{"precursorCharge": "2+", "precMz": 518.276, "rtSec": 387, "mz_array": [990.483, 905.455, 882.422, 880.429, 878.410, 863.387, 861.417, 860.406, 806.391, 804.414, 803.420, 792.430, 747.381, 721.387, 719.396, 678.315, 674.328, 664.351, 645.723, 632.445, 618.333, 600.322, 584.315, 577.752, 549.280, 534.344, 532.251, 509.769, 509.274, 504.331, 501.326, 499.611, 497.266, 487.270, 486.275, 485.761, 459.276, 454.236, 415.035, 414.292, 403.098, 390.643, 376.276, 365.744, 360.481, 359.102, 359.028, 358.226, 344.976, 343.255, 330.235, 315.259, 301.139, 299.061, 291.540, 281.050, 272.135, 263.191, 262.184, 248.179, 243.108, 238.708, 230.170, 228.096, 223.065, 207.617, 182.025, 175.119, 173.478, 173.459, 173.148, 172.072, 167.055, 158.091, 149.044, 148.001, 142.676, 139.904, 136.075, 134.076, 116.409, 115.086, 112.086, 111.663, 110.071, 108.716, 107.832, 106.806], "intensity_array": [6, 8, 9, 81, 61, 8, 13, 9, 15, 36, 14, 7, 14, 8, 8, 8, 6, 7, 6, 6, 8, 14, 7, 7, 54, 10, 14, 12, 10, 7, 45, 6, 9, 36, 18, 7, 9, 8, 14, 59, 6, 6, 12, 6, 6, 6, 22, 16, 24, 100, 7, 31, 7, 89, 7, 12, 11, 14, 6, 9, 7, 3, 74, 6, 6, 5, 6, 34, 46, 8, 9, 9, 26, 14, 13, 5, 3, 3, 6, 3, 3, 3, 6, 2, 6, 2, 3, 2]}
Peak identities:
y1	175.119
y5	549.280
y6	678.315
b1	358.226
b2	487.270
b3	584.315
b4	747.381
b5	804.414
b6	861.417
y1-NH3	158.091
y3-NH3	272.135
y5-NH3	532.251
a1	330.235
a2	459.276
precursor-H2O++	509.274
precursor-NH3++	509.769
imm(R-NH3)	112.086
imm(Y)	136.075
intact tag	230.170
Likeliest peptide: (tmt)-QEPYGGR (95%)
Modifications: a TMT 6/10/11-plex tag on the N-terminus | Formula: C42[13C]4H71N12[15N]O14 | Neutral mass: 1034.537 Da

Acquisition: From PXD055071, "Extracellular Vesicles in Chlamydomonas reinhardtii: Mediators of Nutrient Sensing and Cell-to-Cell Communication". The sample comes from Chlamydomonas reinhardtii. Conditions of this sample: material: extracellular vesicles from culture medium. Digestion protease: trypsin. The mass spectrometer used was Orbitrap Fusion, with HCD as the fragmentation method.